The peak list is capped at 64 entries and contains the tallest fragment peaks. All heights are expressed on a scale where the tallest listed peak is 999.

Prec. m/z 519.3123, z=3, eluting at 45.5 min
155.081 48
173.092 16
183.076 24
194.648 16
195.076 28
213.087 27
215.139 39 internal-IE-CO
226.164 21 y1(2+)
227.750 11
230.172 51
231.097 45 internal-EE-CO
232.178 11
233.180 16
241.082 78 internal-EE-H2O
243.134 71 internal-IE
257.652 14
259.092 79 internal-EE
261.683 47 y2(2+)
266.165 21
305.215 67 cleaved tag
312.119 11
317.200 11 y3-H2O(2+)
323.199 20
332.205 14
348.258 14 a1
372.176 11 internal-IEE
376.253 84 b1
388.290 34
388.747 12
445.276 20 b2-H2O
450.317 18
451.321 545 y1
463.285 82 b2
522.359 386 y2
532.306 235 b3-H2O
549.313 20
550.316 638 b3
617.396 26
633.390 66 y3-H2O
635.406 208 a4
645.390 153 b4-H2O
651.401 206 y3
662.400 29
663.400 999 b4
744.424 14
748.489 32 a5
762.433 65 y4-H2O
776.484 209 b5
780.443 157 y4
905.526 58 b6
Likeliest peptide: [TMTpro]-ASSLIEEAK[TMTpro]
Probability correct: 99%
Modified residues: a TMTpro tag on the N-terminus and a TMTpro tag on K9 | Formula: C56[13C]14H120N12[15N]4O22 | Precursor error: +2.3 ppm | Share of listed intensity explained: 91% | Bond coverage: 8 of 8 | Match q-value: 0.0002 | Source protein: Talin-1 (TLN1, Q9Y490) | Position in protein: 1162-1170 | Species: Homo sapiens

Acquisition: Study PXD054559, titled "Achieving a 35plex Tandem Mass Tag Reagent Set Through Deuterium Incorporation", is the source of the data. Sampled organism(s): Homo sapiens. Experimental condition: material: cells. Cleavage enzyme: trypsin. Dissociation method: HCD.